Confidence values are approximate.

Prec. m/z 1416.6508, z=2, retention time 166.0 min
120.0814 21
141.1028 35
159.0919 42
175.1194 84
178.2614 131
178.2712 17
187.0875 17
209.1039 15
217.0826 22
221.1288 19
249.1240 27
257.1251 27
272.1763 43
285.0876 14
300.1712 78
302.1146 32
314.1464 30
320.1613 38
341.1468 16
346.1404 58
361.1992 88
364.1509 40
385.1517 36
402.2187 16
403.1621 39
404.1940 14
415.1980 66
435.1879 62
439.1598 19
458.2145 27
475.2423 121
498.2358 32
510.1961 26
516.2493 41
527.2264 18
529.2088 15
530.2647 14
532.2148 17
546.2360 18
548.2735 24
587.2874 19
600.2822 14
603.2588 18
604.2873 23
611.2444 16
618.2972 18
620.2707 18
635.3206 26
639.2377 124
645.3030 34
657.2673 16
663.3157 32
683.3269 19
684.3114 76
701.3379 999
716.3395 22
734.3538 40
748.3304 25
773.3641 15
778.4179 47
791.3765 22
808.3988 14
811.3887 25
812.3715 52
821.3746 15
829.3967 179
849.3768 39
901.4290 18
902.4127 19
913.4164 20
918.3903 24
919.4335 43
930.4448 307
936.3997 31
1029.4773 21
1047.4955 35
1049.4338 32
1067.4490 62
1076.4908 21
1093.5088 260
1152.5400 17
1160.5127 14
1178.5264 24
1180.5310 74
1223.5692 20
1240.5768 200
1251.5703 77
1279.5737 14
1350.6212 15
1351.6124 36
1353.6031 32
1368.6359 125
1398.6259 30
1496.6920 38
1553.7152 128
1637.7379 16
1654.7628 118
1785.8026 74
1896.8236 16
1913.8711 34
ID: LWDTFAGQQMTGQQFYTQPENWR
Reliability: 99%
Calculated mass: 2831.2762 Da
Mass error: +3.8 ppm
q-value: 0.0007
Source protein: Tol-Pal system protein TolB (tolB, Q2K4L8)
Precursor neutral mass: 2831.287 Da
Stretches of unproven order: L1-W2
Peak annotations: 120.0814 = F immonium, 159.0919 = W immonium, 175.1194 = y1, 217.0826 = DT internal, 221.1288 = TF-CO internal, 249.1240 = TF internal, 257.1251 = QQ internal, 272.1763 = a2, 300.1712 = b2, 302.1146 = WD internal, 314.1464 = GQQ internal, 320.1613 = TFA internal, 341.1468 = PEN internal, 346.1404 = DTF-H2O internal, 361.1992 = y2, 364.1509 = DTF internal, 385.1517 = WDT-H2O internal, 403.1621 = WDT internal, 404.1940 = QQF internal, 415.1980 = b3, 435.1879 = DTFA internal, 458.2145 = y3-NH3, 475.2423 = y3, 498.2358 = b4-H2O, 516.2493 = b4, 527.2264 = PENW internal, 604.2873 = y4, 635.3206 = a5, 645.3030 = b5-H2O, 663.3157 = b5, 683.3269 = y5-H2O, 684.3114 = y5-NH3, 701.3379 = y5, 716.3395 = b6-H2O, 734.3538 = b6, 773.3641 = b7-H2O, 791.3765 = b7, 811.3887 = y6-H2O, 812.3715 = y6-NH3, 829.3967 = y6, 901.4290 = b8-H2O, 902.4127 = b8-NH3, 913.4164 = y7-NH3, 919.4335 = b8, 930.4448 = y7, 1029.4773 = b9-H2O, 1047.4955 = b9, 1076.4908 = y8-NH3, 1093.5088 = y8, 1160.5127 = b10-H2O, 1178.5264 = b10, 1240.5768 = y9, 1279.5737 = b11, 1350.6212 = y10-H2O, 1351.6124 = y10-NH3, 1368.6359 = y10, 1496.6920 = y11, 1553.7152 = y12, 1637.7379 = y13-NH3, 1654.7628 = y13, 1785.8026 = y14, 1896.8236 = y15-NH3, 1913.8711 = y15

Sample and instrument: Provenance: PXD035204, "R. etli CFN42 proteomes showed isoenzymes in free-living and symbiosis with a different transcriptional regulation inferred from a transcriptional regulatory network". Taxonomy: Rhizobium etli CFN 42. The sample: strain: CFN42; material: free-living cells; setting: free-living culture; time: 6 h growth; medium: minimal medium with ammonium chloride and succinate. The peptides result from digestion with trypsin. Instrument: LTQ, HCD.